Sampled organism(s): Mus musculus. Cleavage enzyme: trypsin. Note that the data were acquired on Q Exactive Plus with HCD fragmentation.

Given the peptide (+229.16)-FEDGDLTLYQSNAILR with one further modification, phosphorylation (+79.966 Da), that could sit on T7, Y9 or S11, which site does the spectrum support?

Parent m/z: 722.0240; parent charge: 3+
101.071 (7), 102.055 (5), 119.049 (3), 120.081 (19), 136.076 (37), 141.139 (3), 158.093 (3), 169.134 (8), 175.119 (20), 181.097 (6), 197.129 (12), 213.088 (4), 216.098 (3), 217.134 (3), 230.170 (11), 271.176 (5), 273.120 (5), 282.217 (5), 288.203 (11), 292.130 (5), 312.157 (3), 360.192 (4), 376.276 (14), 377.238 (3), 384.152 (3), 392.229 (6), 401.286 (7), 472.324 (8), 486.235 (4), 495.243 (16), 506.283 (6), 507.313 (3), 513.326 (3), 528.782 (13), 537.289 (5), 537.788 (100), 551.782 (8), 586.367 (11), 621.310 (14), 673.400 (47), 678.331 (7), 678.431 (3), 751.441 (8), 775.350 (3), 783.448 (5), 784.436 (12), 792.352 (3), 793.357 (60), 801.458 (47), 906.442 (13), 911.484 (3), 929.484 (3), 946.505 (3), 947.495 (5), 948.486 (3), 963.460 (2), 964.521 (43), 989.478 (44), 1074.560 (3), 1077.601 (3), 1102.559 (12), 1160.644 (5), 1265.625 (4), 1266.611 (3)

Compatible with y8 at 964.521 and y9 at 1077.601: T7. Not compatible: Y9. y6 at 673.400, y7 at 801.458 and y8 at 964.521 can be explained by T7 but not by S11. The peptide is (+229.16)-FEDGDLT(+79.97)LYQSNAILR; the site is T7.

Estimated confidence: 0.99
Peaks accounted for: 793.357 (b5) | 673.400 (y6) | 801.458 (y7) | 989.478 (b7-H3PO4) | 964.521 (y8) | 136.076 (Imm-Y) | 175.119 (y1) | 120.081 (Imm-F) | 621.310 (b3) | 906.442 (b6) | 1102.559 (b8-H3PO4) | 784.436 (y7-NH3) | 288.203 (y2) | 230.170 (whole tag) | 586.367 (y5) | 472.324 (y4) | 678.331 (b4) | 101.071 (Imm-Q) | 401.286 (y3) | 392.229 (y7-H2O++) | 506.283 (b2) | 1160.644 (y10-H3PO4) | 947.495 (y8-NH3) | 783.448 (y7-H2O) | 102.055 (Imm-E) | 271.176 (y2-NH3) | 273.120 (int. SNA) | 292.130 (int. YQ) | 1265.625 (b9-H3PO4) | 775.350 (b5-H2O) | 377.238 (b1) | 216.098 (int. QS) | 1077.601 (y9) | 158.093 (y1-NH3) | 946.505 (y8-H2O)